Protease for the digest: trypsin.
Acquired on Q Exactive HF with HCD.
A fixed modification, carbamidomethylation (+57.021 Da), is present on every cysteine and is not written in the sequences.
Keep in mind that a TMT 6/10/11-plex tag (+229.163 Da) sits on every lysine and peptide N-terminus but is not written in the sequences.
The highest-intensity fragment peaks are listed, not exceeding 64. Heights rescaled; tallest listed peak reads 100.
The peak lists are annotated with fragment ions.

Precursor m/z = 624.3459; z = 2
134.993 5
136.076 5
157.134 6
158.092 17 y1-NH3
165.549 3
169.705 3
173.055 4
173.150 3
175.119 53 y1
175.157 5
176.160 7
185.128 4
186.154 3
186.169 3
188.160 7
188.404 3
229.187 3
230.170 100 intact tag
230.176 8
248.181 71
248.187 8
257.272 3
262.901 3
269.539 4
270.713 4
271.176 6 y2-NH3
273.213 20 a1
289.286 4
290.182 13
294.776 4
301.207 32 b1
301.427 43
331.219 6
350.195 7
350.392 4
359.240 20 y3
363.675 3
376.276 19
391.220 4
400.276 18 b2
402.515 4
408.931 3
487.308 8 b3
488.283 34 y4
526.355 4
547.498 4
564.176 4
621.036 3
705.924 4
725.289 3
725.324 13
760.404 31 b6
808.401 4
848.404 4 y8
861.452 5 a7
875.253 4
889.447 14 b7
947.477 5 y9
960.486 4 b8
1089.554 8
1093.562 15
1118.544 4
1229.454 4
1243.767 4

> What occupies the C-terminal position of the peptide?
Arginine, symbol R.

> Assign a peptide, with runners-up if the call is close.
AVSTGDEALR
Match confidence: 0.99

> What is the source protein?
BTB/POZ domain-containing protein 17 (Btbd17, Q9DB72), residues 176 to 185.

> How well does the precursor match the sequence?
By calculation the m/z is 624.3433, which means an error of +4.2 ppm.

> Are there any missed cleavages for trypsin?
Zero.